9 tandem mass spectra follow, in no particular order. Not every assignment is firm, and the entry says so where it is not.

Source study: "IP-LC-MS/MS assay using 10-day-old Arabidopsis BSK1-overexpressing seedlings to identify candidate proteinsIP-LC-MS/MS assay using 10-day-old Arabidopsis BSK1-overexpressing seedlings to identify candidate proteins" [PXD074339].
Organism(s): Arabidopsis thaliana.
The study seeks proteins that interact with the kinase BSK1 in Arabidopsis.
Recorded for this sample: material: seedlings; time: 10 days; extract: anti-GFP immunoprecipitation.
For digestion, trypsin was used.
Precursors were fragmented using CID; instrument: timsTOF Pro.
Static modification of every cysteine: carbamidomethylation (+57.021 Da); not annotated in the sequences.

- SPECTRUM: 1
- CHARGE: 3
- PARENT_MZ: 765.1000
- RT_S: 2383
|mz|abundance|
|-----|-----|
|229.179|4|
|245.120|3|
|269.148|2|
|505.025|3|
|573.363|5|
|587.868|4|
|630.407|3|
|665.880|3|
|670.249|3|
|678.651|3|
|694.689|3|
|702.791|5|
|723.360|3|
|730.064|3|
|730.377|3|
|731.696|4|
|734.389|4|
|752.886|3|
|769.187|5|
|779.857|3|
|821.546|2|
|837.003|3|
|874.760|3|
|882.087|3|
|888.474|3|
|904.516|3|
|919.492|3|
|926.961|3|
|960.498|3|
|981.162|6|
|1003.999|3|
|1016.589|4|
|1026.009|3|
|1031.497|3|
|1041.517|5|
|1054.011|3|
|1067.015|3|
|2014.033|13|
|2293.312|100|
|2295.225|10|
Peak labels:
904.52	y15++
1016.59	b17++
Sequences that fit:
  DLKEHVIKPIIPEKYLDDK 60%

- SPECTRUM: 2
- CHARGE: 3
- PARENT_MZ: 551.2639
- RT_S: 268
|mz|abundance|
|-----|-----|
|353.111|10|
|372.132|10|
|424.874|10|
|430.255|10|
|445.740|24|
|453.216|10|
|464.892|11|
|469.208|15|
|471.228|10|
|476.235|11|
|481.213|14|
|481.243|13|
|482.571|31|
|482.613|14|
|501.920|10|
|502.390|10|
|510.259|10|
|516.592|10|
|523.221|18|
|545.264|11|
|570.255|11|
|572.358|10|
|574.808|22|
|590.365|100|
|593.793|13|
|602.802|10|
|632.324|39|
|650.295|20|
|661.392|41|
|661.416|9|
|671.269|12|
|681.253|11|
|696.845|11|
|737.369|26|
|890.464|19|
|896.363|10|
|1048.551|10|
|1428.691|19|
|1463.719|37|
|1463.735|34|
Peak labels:
464.89	y13+++
545.26	parent-H2O+++
574.81	y11++
632.32	y12++
671.27	b7-H2O
696.85	y13++
1463.72	y14
Sequences that fit:
  STAEDANSSGDDKKVK 90%
Theoretical neutral mass: 1650.7697 Da | Precursor error: +0.1 ppm | Share of listed intensity explained: 20% | Stretches of unproven order: S1-T2, A6-K16

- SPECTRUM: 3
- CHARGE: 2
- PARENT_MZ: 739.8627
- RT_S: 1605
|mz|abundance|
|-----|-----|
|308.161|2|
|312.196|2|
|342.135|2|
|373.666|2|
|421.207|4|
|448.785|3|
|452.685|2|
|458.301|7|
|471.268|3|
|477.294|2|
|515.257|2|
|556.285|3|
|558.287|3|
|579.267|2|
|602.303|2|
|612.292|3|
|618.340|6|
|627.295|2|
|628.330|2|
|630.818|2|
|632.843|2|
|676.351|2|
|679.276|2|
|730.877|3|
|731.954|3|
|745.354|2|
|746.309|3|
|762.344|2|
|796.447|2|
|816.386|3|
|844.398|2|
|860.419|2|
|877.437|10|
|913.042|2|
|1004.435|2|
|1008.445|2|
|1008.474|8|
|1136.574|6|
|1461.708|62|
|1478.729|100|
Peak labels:
458.30	y4
602.30	b5
618.34	y5
877.44	y7
1008.47	y8
1136.57	y9
1478.73	parent
Sequences that fit:
  QVDKMCVCPTLK 90%
Theoretical neutral mass: 1477.7091 Da | Precursor error: +1.2 ppm | Share of listed intensity explained: 50% | From protein: 2S seed storage protein 5 (SESA5, Q9FH31) | Protein positions: 108-119 | Stretches of unproven order: Q1-D3, C6-V7, P9-K12

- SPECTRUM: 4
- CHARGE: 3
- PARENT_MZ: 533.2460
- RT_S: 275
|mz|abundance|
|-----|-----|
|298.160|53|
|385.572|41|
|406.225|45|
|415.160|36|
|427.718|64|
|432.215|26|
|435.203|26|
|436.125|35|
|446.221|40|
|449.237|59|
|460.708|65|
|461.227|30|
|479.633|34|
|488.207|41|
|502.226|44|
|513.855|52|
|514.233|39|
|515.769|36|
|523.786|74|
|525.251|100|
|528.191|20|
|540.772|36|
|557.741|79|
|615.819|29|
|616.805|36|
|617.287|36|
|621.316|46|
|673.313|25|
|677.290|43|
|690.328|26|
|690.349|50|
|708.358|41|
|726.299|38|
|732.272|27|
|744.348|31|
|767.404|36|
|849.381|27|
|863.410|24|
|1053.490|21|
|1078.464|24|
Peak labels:
432.22	y5-NH3
449.24	y5
621.32	y7
690.33	y14-H2O++
690.35	y8-H2O
708.36	y8
726.30	b15++
1053.49	y11
1078.46	b10
Sequences that fit:
  EAESKSEESTASGASK 90%
Theoretical neutral mass: 1596.7115 Da | Precursor error: +2.9 ppm | Share of listed intensity explained: 20% | Stretches of unproven order: E1-K5, S6-E8, S12-S15

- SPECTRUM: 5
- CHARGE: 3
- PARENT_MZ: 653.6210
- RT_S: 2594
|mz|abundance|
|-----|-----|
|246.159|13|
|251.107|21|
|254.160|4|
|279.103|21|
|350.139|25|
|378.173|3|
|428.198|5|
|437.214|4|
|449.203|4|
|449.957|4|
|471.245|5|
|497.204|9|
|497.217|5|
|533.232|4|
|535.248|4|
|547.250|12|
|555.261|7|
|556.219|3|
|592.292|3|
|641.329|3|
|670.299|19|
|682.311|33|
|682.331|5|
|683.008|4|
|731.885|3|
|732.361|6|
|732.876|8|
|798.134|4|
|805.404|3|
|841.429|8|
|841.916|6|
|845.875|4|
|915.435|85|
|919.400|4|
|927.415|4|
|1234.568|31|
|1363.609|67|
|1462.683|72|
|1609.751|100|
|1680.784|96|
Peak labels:
246.16	y2
251.11	a2
279.10	b2
350.14	b3
497.20	b4
535.25	y10-H2O++
547.25	y5
555.26	internal-PRDAD
682.31	y12++
915.44	y8
1234.57	y11
1363.61	y12
1462.68	y13
1609.75	y14
1680.78	y15
Sequences that fit:
  DYAFVEFGDPRDADDAR 99%
Theoretical neutral mass: 1957.8442 Da | Precursor error: -1.6 ppm | Share of listed intensity explained: 83% | Stretches of unproven order: D1-Y2, F7-D9, P10-D12, A13-D15, A16-R17

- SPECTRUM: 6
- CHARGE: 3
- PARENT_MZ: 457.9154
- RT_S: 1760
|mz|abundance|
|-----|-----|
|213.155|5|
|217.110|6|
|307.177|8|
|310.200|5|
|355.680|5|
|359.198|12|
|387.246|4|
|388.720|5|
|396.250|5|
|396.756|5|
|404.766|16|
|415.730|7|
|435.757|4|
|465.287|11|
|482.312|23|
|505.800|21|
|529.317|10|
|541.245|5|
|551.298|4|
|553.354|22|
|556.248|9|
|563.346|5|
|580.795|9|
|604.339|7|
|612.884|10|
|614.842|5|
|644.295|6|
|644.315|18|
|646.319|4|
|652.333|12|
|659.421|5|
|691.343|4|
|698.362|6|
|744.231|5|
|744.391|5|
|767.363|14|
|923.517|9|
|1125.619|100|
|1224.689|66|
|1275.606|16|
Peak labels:
396.25	y7-NH3++
404.77	y7++
465.29	y4-NH3
482.31	y4
505.80	y9++
553.35	y5
604.34	y11-NH3++
1125.62	y10
1224.69	y11
Sequences that fit:
  FVDSDRVAPPIR 99%
Theoretical neutral mass: 1370.7306 Da | Precursor error: -4.6 ppm | Share of listed intensity explained: 54% | Stretches of unproven order: S4-D5, R6-V7, P9-R12

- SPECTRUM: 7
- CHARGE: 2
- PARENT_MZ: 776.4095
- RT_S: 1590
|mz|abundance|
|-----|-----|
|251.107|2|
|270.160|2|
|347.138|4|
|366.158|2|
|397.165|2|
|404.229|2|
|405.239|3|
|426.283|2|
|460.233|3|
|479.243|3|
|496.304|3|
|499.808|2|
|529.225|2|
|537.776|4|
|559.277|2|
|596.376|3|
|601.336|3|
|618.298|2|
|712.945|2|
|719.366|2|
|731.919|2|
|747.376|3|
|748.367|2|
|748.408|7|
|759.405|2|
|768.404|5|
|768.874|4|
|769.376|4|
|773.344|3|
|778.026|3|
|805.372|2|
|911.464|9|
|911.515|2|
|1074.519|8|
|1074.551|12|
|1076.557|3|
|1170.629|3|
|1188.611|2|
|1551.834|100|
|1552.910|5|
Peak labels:
496.30	y4
773.34	b7
Sequences that fit:
  GLCNRGDAIVALHR 60%

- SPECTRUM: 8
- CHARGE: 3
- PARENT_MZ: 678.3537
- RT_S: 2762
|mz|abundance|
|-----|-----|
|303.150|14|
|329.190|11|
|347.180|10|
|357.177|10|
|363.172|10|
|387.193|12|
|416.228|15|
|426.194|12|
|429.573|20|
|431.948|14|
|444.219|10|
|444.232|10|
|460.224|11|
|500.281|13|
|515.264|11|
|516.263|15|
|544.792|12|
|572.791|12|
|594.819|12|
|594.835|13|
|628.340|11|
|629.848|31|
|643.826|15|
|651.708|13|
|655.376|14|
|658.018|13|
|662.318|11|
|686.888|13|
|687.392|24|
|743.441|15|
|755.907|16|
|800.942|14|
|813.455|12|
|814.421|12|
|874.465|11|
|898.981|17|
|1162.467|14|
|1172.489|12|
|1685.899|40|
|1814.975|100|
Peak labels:
347.18	b4
363.17	internal-FGAS
387.19	internal-ASDI
544.79	y9++
629.85	y11++
662.32	b7
814.42	b16-H2O++
874.47	y7
898.98	y17-H2O++
1814.98	y17
Sequences that fit:
  AFGASDIIAVDVQDDKLQK 90%
Theoretical neutral mass: 2032.0477 Da | Precursor error: -4.1 ppm | Share of listed intensity explained: 35% | Stretches of unproven order: A1-F2, G3-A4, S5-I7, A9-V10, D11-V12, Q13-K19

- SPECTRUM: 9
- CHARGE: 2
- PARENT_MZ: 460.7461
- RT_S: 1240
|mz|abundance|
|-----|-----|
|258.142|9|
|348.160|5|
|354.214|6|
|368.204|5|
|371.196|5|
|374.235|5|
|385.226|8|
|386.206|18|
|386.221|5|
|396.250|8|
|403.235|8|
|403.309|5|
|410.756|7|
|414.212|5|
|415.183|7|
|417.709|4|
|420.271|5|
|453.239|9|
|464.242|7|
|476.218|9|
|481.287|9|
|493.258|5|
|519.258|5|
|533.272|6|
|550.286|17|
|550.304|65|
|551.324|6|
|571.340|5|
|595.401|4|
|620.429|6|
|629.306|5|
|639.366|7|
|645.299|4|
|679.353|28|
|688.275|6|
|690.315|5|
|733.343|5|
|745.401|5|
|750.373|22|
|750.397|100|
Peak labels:
348.16	internal-AEF
371.20	b4
385.23	y3-H2O
386.21	y3-NH3
403.24	y3
476.22	internal-AEFQ
533.27	y4-NH3
550.30	y4
629.31	b6-NH3
679.35	y5
750.40	y6
Sequences that fit:
  GLAEFQQK 90%
Theoretical neutral mass: 919.4763 Da | Precursor error: +1.4 ppm | Share of listed intensity explained: 57% | From protein: ATP synthase subunit delta', mitochondrial (At5g47030, Q96252) | Protein positions: 167-174 | Stretches of unproven order: G1-L2, Q6-K8